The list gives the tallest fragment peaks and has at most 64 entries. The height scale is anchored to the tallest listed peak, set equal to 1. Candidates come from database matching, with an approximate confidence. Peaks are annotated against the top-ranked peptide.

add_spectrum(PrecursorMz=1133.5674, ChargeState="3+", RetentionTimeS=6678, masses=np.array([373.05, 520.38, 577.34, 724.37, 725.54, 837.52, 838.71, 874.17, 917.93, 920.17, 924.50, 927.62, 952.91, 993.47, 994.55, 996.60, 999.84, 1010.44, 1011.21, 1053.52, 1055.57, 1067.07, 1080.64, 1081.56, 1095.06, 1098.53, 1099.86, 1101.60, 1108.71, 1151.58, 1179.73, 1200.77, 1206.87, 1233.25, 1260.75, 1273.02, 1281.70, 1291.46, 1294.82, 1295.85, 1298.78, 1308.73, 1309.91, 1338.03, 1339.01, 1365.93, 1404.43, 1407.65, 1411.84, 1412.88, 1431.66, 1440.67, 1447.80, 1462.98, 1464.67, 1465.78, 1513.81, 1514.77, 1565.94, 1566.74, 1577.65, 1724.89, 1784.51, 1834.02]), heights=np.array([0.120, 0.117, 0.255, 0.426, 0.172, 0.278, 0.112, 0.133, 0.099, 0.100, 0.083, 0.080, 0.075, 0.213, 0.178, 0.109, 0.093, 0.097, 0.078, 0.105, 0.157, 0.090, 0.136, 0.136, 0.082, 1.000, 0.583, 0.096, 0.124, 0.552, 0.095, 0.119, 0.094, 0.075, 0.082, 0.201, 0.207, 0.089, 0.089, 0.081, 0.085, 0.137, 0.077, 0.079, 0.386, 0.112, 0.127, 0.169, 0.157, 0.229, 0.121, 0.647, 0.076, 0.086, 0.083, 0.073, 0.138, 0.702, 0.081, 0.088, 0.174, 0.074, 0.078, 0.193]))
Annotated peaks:
- y3, 373.05
- y4, 520.38
- y5, 577.34
- y6, 724.37
- y6+i, 725.54
- y7, 837.52
- y7+i, 838.71
- y17^2, 917.93
- y18^2, 952.91
- y9, 993.47
- y19^2, 996.60
- y20^2, 1053.52
- b10-H2O, 1080.64
- b10-NH3, 1081.56
- b10, 1098.53
- b21-H2O^2, 1101.60
- y10, 1108.71
- y22^2, 1151.58
- y11, 1179.73
- y23^2, 1200.77
- b25^2, 1281.70
- b12, 1294.82
- b12+i, 1295.85
- y12, 1308.73
- y12+i, 1309.91
- b26^2, 1338.03
- b13, 1407.65
- b27^2, 1411.84
- b28^2, 1440.67
- b29^2, 1513.81
- b15, 1565.94
- y17, 1834.02
Match: MQAPSK[Carbamyl]DPTVPVISAPADLEEADGVLFGFPTR (80%); or [Carbamyl]-MQAPSKDPTVPVISAPADLEEADGVLFGFPTR (5%)
The fragments leave the site open.
Measured neutral mass: 3397.680 Da

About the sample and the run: Organisms in this study: Triticum aestivum and [Pennisetum] glaucum subsp. monodii. Digestion enzyme: trypsin. Mass spectrometer LTQ Orbitrap Elite, fragmentation CID. MS2 resolution: low (0.5 m/z tolerance).